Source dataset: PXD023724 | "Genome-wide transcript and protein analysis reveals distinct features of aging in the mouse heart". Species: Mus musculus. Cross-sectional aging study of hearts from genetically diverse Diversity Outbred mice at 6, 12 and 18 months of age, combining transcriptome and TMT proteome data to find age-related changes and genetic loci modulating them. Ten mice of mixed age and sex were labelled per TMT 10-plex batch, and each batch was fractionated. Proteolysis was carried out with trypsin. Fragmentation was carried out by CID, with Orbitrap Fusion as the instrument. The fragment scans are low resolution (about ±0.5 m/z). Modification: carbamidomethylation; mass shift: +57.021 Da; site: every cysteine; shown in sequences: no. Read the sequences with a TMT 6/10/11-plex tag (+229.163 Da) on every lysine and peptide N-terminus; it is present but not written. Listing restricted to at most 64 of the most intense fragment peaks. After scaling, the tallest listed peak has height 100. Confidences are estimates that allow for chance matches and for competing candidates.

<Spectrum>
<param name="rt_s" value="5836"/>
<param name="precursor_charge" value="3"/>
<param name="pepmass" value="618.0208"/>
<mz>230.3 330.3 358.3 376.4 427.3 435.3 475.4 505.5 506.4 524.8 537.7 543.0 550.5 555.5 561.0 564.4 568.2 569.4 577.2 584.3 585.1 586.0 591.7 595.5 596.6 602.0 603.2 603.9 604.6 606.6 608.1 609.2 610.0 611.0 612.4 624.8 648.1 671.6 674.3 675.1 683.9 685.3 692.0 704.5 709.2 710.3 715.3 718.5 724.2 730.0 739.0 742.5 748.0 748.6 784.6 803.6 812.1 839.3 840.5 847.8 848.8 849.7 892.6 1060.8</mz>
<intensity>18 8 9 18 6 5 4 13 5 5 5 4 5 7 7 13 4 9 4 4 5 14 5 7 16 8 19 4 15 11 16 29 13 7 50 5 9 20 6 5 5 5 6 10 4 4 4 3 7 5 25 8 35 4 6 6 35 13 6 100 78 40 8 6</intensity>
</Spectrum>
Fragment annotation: 376.4 y1 +K | 505.5 y2 +E | 604.6 y3 +V | 435.3 y5++ +NE(+21.98) | 648.1 y9++ | 704.5 y10++ +I | 748.0 y11++ +S | 358.3 b1 +Q | 671.6 b4 +SIL | 742.5 b5 +A | 730.0 b11-H2O++ | 330.3 a1 | 739.0 b11++ or y11-H2O++ | 612.4 prec-H2O+++ | 506.4 y2 13C
Suggested sequence: QSILAIQNEVEK with a sodium ion in place of a proton (+21.982 Da) (unlocalised)
Probability correct: 0.90
Protein match: Alpha-actinin-2 (Actn2, Q9JI91) | Protein's organism: Mus musculus | Measured neutral mass: 1851.041 Da